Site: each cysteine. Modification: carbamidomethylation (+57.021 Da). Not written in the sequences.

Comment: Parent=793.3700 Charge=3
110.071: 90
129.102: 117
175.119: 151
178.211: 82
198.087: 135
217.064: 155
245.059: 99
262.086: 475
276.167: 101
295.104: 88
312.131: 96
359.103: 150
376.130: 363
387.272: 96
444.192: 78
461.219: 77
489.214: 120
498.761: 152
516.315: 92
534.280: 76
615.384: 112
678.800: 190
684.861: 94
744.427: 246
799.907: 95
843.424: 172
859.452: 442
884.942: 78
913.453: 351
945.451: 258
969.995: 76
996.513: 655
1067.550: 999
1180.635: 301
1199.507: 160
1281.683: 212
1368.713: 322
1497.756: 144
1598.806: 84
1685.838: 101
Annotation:
y(1) +R	175.119
y(3) +VI	387.272
y(4) +E	516.315
y(5) +V	615.384
y(6) +E	744.427
y(7) +D	859.452
y(8) +H	996.513
y(8)(2+)	498.761
y(9) +A	1067.550
y(9)(2+)	534.280
y(10) +I	1180.635
y(11) +T	1281.683
y(12) +S	1368.713
y(12)(2+)	684.861
y(13) +E	1497.756
y(14) +T	1598.806
y(14)(2+)	799.907
y(15) +S	1685.838
y(15)(2+)	843.424
y(17)(2+) +GM(+15.99)	945.451
b(2) +M(+15.99)N	262.086
b(3) +N	376.130
b(4) +I	489.214
y(17)-CH4SO(2+)	913.453
b(2)-CH4SO	198.087
b(2)-NH3	245.059
b(3)-CH4SO	312.131
b(3)-NH3	359.103
a(4)	461.219
H immonium	110.071
Putative peptide: M(+15.99)NNIGM(+15.99)STESTIAHDEVEVIR
Certainty: 0.99
Competing matches: none close
Precursor mass error: -0.3 ppm
Explained intensity: 86%
Neutral mass: 2377.088 Da

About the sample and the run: Biological source: Borreliella burgdorferi.